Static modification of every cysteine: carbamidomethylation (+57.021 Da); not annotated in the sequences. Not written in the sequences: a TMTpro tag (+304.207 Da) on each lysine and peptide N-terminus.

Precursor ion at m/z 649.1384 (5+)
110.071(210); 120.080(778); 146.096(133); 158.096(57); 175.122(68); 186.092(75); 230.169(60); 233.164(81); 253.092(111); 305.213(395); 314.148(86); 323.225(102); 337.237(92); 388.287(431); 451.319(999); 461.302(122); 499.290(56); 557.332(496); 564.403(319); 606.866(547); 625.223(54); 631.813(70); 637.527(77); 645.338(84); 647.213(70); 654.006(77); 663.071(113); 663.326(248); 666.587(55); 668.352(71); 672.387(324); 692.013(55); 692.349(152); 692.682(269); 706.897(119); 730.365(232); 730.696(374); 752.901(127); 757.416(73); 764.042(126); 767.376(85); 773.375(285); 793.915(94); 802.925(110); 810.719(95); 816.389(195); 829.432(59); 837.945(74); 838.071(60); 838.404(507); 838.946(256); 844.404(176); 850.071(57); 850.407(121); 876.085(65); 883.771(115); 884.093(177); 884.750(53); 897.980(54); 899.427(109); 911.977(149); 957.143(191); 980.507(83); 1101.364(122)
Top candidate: not identified
Neutral mass: 3240.656 Da

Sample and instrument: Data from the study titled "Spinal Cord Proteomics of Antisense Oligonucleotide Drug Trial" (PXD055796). The sample is from Homo sapiens. Recorded for this sample: run type: fraction series; material: spinal cord tissue; extract: high-pH reversed-phase peptide fraction; fraction: 86. Proteins were digested with trypsin. Instrument: Orbitrap Astral, HCD.